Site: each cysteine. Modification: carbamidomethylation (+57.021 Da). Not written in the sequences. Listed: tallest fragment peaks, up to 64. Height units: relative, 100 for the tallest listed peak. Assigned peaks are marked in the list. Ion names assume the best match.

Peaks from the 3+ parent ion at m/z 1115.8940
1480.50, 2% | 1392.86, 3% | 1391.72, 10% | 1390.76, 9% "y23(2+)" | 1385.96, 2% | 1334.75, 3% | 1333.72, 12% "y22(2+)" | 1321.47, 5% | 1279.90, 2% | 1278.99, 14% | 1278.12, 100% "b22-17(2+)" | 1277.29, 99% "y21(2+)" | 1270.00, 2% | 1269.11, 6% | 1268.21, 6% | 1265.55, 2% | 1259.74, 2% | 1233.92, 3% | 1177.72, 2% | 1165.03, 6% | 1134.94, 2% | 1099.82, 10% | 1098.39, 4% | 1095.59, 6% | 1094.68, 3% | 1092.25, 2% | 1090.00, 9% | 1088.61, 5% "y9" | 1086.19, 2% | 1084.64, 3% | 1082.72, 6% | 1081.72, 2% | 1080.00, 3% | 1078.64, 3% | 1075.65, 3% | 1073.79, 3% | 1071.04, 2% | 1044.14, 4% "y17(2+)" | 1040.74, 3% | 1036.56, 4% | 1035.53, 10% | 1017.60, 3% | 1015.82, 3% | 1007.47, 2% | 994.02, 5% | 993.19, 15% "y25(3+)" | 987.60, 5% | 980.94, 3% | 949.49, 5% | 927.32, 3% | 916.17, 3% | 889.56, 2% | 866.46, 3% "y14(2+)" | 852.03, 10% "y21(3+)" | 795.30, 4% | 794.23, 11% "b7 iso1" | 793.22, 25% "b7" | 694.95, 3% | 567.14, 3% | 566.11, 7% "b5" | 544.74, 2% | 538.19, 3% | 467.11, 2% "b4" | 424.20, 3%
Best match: (-17.03)-QEEPVNIPQLQQQVETLYHSLLDRAEER (90%)
Mass error: -1.1 ppm
Precursor neutral mass: 3344.660 Da
Stretches of unproven order: Q1-E3, P8-Q11, Q12-V14, E15-H19, S20-R28

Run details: Digestion was done with trypsin. The experiment used CID for fragmentation. Fragment tolerance: 0.5 m/z.